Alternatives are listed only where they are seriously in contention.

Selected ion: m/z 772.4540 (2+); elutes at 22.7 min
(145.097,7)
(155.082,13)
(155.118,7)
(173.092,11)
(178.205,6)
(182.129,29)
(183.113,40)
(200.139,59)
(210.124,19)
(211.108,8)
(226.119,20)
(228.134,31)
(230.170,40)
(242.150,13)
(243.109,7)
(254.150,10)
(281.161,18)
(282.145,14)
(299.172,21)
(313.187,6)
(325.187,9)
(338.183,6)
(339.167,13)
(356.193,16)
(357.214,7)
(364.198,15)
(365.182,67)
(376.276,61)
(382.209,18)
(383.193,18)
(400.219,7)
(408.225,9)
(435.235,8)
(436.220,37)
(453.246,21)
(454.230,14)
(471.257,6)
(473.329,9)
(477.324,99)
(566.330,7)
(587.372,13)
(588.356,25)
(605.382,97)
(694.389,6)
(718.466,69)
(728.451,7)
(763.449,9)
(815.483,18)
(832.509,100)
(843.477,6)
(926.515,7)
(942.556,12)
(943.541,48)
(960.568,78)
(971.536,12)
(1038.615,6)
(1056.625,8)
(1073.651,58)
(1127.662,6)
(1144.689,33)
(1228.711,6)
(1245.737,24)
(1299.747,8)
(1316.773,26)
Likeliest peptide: QVATALQNLQTK(tmt), confident
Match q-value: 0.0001
From protein: Vinculin (Vcl, Q64727)
Fragment annotation:
ion	m/z
y1	376.276
y2	477.324
y3	605.382
y4	718.466
y5	832.509
y6	960.568
y7	1073.651
y8	1144.689
y9	1245.737
y10	1316.773
b2	228.134
b3	299.172
b4	400.219
b5	471.257
y3-H2O	587.372
y3-NH3	588.356
y5-NH3	815.483
y6-H2O	942.556
y6-NH3	943.541
y7-NH3	1056.625
y8-NH3	1127.662
y9-NH3	1228.711
y10-NH3	1299.747
b2-H2O	210.124
b2-NH3	211.108
b3-H2O	281.161
b3-NH3	282.145
b4-H2O	382.209
b4-NH3	383.193
b5-H2O	453.246
b5-NH3	454.230
b6-H2O	566.330
b7-H2O	694.389
a2	200.139
precursor-H2O^2+	763.449
int AT-CO	145.097
int AT-H2O	155.082
int AT	173.092
int LQ	242.150
int QN	243.109
int ALQ	313.187
int LQN	356.193
int ATAL	357.214
intact tag	230.170

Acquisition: Sample source (organism): Mus musculus. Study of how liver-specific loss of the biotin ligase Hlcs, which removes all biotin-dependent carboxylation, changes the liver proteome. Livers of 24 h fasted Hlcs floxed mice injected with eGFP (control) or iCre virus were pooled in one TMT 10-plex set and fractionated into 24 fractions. Conditions of this sample: run type: fraction series; material: liver; genotype: Hlcs floxed; time: 24 h fasted; tmt mix: eGFP-injected control and iCre-injected Hlcs liver knockout; fraction: 1. The proteins had been digested by trypsin. Instrument: Orbitrap Fusion Lumos (fragmentation by HCD).